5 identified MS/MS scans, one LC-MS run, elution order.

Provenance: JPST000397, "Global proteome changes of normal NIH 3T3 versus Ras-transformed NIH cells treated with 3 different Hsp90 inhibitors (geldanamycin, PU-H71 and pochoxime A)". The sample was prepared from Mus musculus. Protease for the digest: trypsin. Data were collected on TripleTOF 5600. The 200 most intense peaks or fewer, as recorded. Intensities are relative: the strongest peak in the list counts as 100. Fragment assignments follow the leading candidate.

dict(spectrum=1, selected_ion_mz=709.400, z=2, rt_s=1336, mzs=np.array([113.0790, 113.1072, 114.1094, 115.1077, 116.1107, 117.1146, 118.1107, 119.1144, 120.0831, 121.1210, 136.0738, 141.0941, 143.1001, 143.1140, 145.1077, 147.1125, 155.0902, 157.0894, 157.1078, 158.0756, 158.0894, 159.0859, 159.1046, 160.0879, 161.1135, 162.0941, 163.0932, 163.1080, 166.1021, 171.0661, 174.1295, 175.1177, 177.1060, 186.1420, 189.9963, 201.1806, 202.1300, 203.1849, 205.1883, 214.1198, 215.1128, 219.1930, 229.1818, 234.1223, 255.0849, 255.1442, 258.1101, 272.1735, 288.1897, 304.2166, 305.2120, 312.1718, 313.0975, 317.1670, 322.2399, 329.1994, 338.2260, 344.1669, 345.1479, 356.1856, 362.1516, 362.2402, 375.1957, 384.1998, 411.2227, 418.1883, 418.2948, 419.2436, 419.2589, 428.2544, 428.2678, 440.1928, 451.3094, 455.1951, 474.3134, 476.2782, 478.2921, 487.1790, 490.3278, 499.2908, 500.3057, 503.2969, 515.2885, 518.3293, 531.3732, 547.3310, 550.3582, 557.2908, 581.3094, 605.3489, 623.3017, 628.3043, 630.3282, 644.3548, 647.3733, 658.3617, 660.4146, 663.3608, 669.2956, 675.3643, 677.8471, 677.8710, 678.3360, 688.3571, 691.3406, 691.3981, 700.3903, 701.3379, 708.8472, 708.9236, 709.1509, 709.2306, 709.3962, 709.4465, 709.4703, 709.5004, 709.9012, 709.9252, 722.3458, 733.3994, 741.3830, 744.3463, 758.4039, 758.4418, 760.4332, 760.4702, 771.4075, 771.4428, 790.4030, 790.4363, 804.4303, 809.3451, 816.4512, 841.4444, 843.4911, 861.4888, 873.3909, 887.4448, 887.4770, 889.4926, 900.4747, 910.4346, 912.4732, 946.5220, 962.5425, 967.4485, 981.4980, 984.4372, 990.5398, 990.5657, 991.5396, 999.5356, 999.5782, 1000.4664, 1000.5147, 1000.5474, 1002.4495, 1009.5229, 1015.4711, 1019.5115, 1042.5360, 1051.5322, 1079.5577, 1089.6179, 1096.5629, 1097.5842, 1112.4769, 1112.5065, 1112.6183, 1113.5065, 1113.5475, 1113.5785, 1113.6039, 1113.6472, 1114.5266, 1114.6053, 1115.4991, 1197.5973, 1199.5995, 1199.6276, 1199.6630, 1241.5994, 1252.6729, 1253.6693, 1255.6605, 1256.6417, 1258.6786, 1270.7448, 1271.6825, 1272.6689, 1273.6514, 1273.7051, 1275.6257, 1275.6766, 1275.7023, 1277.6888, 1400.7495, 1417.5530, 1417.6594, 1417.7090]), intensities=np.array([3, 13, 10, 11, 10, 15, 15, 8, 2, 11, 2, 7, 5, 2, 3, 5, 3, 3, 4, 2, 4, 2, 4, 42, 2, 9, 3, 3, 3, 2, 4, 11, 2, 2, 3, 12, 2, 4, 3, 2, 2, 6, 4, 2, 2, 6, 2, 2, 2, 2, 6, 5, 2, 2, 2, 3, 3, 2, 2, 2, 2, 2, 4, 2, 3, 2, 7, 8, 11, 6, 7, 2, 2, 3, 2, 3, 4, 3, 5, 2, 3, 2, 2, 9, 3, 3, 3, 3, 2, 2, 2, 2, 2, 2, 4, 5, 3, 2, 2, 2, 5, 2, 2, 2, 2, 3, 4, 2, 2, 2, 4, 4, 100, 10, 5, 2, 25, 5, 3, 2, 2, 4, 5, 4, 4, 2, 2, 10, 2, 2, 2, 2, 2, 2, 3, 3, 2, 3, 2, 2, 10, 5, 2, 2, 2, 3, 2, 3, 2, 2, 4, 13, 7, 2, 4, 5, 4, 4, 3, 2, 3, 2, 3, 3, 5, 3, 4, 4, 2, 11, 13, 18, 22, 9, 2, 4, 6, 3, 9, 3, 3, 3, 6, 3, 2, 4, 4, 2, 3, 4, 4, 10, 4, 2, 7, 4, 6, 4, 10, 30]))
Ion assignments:
- reporter ion, 113.1072
- reporter ion, 114.1094
- reporter ion, 115.1077
- reporter ion, 116.1107
- reporter ion, 117.1146
- reporter ion, 118.1107
- reporter ion, 119.1144
- reporter ion, 121.1210
- y1-H2O, 157.1078
- y1-NH3, 158.0894
- y1, 175.1177
- y2-NH3, 255.1442
- y2, 272.1735
- y3-NH3, 312.1718
- y3, 329.1994
- b1, 419.2589
- y4, 428.2678
- a2, 490.3278
- b2-H2O, 500.3057
- b2, 518.3293
- b3, 647.3733
- y6, 658.3617
- precursor-H2O^2, 700.3903
- b4, 760.4702
- y7, 771.4428
- b5-H2O, 843.4911
- b5, 861.4888
- y8, 900.4747
- b6, 990.5398
- y9, 999.5356
- b7, 1089.6179
Proposed sequence: (itraq8)-NVELTEVGPR (prob. 99%)
Modifications: an iTRAQ 8-plex tag on the N-terminus | Taxon: Mus musculus

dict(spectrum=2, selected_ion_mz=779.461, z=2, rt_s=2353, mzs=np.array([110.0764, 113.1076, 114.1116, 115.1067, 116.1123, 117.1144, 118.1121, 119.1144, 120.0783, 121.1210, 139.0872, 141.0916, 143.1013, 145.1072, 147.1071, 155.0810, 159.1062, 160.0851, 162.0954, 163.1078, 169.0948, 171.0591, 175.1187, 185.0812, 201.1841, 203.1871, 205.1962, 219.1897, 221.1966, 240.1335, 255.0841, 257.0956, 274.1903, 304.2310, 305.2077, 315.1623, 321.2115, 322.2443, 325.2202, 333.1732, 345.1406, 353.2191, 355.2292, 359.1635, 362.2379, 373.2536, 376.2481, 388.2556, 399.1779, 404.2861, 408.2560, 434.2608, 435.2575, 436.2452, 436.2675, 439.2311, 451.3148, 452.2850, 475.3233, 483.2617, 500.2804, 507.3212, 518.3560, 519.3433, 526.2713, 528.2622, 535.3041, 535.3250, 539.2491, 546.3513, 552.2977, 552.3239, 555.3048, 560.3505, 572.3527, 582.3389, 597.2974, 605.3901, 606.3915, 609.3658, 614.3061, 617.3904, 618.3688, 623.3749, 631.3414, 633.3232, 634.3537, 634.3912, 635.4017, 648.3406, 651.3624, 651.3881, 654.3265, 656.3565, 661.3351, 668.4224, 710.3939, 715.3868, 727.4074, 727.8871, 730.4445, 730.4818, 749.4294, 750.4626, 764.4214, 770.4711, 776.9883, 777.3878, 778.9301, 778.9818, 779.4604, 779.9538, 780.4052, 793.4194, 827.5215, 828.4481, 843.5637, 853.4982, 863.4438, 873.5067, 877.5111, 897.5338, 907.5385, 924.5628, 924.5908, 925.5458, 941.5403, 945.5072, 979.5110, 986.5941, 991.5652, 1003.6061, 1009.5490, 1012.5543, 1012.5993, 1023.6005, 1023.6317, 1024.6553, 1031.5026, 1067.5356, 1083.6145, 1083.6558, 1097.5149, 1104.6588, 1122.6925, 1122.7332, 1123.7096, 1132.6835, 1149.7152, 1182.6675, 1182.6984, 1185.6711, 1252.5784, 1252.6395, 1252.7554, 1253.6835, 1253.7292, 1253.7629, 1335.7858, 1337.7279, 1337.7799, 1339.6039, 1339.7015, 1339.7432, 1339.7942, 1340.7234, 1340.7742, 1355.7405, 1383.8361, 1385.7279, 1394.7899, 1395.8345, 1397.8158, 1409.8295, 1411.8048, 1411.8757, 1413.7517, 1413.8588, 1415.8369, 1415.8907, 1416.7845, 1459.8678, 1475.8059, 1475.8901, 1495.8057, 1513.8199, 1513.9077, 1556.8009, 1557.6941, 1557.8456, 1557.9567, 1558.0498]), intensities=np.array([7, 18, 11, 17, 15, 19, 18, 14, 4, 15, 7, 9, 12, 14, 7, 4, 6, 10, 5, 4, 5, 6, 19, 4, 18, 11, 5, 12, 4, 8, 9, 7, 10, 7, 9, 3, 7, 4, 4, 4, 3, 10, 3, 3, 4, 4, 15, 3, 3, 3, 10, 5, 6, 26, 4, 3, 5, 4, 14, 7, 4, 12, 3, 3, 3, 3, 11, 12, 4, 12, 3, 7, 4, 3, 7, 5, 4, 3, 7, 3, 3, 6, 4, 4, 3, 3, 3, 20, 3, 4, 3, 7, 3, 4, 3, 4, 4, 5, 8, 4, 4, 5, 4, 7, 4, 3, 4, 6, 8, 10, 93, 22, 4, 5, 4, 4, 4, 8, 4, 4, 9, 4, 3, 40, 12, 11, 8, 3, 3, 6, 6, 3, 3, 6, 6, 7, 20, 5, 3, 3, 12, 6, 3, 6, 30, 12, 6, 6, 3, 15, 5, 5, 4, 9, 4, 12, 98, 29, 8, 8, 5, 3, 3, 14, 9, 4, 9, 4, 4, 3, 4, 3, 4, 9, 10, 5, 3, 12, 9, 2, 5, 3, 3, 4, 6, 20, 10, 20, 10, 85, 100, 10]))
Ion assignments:
- reporter ion, 113.1076
- reporter ion, 114.1116
- reporter ion, 115.1067
- reporter ion, 116.1123
- reporter ion, 117.1144
- reporter ion, 118.1121
- reporter ion, 119.1144
- reporter ion, 121.1210
- y1, 175.1187
- y2, 274.1903
- b1, 376.2481
- b2, 475.3233
- y4-NH3, 483.2617
- y4, 500.2804
- a3, 518.3560
- b3, 546.3513
- y5-NH3, 597.2974
- b4, 617.3904
- y6, 715.3868
- b5, 730.4818
- precursor-H2O^2, 770.4711
- precursor^2, 779.4604
- y7, 828.4481
- b6, 843.5637
- y8, 941.5403
- y10, 1083.6145
- y11, 1182.6984
- b11, 1383.8361
Proposed sequence: (itraq8)-AVAALLTNPEVR (prob. 90%)
Modifications: an iTRAQ 8-plex tag on the N-terminus | Taxon: Mus musculus

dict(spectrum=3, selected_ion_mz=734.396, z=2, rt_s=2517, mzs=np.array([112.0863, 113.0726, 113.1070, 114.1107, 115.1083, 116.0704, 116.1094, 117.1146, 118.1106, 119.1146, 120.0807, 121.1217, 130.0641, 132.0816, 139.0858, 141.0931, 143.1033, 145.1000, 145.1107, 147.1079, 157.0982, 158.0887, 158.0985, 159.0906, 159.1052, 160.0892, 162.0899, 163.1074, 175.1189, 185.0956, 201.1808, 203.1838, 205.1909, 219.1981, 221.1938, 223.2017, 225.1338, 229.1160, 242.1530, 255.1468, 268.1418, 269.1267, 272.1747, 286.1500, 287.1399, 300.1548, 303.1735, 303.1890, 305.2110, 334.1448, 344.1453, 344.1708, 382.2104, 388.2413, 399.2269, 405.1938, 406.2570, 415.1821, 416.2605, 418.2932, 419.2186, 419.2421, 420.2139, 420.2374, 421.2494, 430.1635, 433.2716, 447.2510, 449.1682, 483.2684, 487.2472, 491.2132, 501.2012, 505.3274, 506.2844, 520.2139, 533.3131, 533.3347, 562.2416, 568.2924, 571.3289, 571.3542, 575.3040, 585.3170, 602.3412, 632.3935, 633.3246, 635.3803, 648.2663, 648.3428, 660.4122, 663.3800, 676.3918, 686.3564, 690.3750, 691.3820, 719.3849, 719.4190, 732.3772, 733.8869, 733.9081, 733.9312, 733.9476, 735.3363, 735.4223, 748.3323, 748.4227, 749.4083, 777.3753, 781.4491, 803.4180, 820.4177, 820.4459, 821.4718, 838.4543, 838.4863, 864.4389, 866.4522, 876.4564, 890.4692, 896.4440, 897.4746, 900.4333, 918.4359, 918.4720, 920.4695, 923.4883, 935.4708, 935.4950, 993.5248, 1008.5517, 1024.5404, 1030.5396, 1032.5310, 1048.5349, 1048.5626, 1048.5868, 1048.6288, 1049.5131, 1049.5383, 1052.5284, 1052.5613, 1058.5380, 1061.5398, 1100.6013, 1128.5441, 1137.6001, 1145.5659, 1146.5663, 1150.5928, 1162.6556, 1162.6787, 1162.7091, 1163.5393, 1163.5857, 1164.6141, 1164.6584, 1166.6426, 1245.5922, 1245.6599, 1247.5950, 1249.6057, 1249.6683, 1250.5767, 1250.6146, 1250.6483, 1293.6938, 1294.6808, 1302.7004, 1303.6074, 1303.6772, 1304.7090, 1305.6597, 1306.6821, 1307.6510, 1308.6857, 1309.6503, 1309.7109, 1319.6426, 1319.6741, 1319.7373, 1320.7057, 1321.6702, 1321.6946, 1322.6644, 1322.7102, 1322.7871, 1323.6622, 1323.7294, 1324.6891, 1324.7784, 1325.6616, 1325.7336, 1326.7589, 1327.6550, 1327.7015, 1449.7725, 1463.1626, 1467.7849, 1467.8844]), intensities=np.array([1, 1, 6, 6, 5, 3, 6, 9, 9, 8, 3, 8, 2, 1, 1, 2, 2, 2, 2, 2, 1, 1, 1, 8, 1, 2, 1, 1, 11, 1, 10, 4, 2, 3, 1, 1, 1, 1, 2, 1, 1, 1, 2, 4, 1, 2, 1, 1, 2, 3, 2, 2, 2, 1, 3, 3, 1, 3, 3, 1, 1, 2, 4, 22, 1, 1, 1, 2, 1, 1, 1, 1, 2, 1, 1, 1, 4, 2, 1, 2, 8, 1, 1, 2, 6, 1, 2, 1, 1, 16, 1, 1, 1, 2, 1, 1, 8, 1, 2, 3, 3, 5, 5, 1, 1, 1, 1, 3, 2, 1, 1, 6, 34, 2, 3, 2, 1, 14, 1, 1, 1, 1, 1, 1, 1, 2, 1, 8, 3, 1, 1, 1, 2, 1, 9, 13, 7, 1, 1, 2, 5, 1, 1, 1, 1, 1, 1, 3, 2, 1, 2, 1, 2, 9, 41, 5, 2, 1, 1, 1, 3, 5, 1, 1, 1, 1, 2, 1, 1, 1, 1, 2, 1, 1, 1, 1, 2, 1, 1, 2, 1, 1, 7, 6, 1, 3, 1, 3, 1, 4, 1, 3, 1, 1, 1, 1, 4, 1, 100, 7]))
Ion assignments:
- Imm-R-NH3, 112.0863
- reporter ion, 113.1070
- reporter ion, 114.1107
- reporter ion, 115.1083
- reporter ion, 116.1094
- reporter ion, 117.1146
- reporter ion, 118.1106
- reporter ion, 119.1146
- reporter ion, 121.1217
- Imm-W, 159.0906
- y1, 175.1189
- y2-NH3, 286.1500
- IDA internal, 300.1548
- y2, 303.1735
- cleaved tag, 305.2110
- y3-NH3, 399.2269
- AFW internal, 405.1938
- y3, 416.2605
- b1, 420.2374
- a2, 505.3274
- DAFW internal, 520.2139
- b2, 533.3131
- y4-NH3, 585.3170
- y4, 602.3412
- b3, 648.3428
- b4, 719.3849
- y5-NH3, 732.3772
- y5, 749.4083
- y6-NH3, 803.4180
- y6, 820.4459
- a5, 838.4543
- b5, 866.4522
- y7-NH3, 918.4359
- y7, 935.4708
- a6, 1024.5404
- y8-H2O, 1030.5396
- y8, 1048.5626
- b6, 1052.5284
- b8, 1293.6938
- precursor, 1467.7849
Proposed sequence: (itraq8)-DIDAFWLQR (prob. 99%)
Modifications: an iTRAQ 8-plex tag on the N-terminus | Taxon: Mus musculus

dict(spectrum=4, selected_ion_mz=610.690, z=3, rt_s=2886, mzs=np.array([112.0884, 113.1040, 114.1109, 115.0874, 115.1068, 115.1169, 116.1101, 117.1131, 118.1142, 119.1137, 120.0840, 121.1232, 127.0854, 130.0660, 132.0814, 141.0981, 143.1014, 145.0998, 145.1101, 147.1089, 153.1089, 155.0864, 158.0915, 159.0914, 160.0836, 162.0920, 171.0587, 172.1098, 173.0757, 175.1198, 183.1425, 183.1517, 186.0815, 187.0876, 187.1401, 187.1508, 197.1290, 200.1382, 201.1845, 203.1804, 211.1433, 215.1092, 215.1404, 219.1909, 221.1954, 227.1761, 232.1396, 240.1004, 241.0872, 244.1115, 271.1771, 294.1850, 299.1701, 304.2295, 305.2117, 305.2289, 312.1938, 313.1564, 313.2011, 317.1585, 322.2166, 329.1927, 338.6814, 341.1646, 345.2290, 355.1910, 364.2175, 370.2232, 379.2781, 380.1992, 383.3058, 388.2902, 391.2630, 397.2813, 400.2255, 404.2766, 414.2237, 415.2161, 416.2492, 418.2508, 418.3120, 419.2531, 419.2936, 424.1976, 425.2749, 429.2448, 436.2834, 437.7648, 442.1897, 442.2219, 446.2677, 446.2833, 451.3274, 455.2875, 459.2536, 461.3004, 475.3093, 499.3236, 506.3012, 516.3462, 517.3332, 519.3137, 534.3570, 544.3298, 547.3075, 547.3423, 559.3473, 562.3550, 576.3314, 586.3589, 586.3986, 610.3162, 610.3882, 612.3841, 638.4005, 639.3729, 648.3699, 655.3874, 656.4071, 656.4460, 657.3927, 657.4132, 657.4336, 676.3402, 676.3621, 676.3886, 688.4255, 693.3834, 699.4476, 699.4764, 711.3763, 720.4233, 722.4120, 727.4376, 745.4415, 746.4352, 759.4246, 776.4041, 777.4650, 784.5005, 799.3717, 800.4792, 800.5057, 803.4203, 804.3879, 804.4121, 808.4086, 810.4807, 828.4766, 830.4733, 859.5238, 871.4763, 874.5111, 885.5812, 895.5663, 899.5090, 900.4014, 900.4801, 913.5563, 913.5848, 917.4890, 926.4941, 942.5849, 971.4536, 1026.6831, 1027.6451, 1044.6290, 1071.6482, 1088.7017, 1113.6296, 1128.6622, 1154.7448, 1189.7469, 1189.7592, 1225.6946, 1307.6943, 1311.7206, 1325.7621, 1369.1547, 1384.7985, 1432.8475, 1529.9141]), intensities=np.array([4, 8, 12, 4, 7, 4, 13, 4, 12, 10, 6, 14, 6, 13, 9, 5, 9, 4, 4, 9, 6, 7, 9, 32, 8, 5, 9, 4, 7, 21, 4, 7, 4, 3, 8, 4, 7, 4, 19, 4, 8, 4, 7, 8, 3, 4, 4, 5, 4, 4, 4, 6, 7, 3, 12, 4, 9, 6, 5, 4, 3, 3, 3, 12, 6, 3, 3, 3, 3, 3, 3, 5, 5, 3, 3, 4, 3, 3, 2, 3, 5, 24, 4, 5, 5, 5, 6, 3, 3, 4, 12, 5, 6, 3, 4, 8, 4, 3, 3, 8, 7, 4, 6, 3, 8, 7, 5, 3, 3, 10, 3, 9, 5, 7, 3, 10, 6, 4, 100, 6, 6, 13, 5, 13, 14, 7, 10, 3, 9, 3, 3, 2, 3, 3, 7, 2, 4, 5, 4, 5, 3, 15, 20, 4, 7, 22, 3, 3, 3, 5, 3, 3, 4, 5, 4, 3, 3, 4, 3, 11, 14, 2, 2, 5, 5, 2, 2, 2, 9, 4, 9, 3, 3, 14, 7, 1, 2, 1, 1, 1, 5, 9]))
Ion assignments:
- reporter ion, 113.1040
- reporter ion, 114.1109
- reporter ion, 115.1068
- reporter ion, 115.1169
- reporter ion, 116.1101
- reporter ion, 117.1131
- reporter ion, 118.1142
- reporter ion, 119.1137
- y1-NH3, 158.0915
- y1, 175.1198
- y2-NH3, 271.1771
- LAN internal, 299.1701
- cleaved tag, 305.2117
- a1, 391.2630
- b1, 419.2531
- a2, 519.3137
- b2, 547.3075
- y5, 586.3589
- a3, 648.3699
- b3, 676.3621
- y6, 699.4476
- y7, 800.5057
- b4, 804.4121
- y8-H2O, 895.5663
- b5-NH3, 900.4801
- y8, 913.5848
- b5, 917.4890
- y9, 1026.6831
- b7-H2O, 1113.6296
Proposed sequence: (itraq8)-NQEQLLTLANILR (prob. 99%)
Modifications: an iTRAQ 8-plex tag on the N-terminus | Taxon: Mus musculus

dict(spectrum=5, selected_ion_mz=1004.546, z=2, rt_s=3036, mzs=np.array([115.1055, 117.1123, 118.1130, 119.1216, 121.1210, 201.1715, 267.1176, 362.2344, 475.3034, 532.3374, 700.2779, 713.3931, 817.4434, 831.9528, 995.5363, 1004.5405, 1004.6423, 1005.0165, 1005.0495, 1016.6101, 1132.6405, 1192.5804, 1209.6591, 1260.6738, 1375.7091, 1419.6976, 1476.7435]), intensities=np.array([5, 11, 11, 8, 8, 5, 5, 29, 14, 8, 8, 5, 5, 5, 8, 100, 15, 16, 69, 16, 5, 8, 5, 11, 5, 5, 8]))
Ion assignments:
- reporter ion, 115.1055
- reporter ion, 117.1123
- reporter ion, 118.1130
- reporter ion, 119.1216
- reporter ion, 121.1210
- b1, 362.2344
- b3, 532.3374
- precursor-H2O^2, 995.5363
- precursor^2, 1004.5405
- precursor^2 isotope, 1005.0495
- y9, 1016.6101
- b9, 1192.5804
- y11, 1260.6738
- y12, 1375.7091
- b11, 1419.6976
- y13, 1476.7435
Proposed sequence: (itraq8)-GLGTDEDSILNLLTSR (prob. 90%)
Modifications: an iTRAQ 8-plex tag on the N-terminus | Taxon: Mus musculus